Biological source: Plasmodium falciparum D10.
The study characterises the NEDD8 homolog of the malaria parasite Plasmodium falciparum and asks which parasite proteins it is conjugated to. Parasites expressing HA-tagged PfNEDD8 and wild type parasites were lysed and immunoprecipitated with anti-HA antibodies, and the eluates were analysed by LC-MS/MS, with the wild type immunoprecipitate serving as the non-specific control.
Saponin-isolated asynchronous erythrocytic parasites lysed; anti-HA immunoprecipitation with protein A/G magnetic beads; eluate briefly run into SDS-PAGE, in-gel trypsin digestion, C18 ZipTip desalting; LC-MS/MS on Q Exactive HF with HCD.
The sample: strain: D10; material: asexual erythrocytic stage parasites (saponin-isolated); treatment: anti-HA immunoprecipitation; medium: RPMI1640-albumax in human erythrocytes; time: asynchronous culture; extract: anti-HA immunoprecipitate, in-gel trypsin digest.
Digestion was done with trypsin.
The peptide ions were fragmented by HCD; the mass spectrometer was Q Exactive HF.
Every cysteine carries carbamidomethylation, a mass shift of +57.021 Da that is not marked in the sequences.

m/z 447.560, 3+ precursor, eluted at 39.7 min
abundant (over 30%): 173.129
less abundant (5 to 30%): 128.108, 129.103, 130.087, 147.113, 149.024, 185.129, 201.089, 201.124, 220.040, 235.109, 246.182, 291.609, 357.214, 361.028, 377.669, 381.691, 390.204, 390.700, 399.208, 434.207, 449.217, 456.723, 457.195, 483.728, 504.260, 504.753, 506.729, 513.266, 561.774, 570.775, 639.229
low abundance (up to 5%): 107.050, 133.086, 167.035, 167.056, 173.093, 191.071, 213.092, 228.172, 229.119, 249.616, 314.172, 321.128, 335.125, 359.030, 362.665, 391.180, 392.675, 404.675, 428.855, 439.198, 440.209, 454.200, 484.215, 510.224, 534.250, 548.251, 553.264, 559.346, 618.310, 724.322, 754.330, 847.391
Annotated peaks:
147.113,y1+ +K
246.182,y2+ +V
399.208,y7++
456.723,y8++ +D
513.266,y9++ +L
570.775,y10++ +D
201.124,b2+ +SL
129.103,y1-H2O+
130.087,y1-NH3+
228.172,y2-H2O+
390.204,y7-H2O++
390.700,y7-NH3++
504.260,y9-H2O++
504.753,y9-NH3++
561.774,y10-H2O++
618.310,y11-H2O++
173.129,a2+
185.129,internal IA
229.119,internal LD
Peptide candidates:
* SLDLDSIIAEVK with a calcium ion in place of two protons (+37.947 Da); the site is not settled	90%
Source protein: Keratin, type II cytoskeletal 1 (KRT1, P04264) | Protein positions: 344-355 | Taxon: Homo sapiens | Precursor neutral mass: 1339.658 Da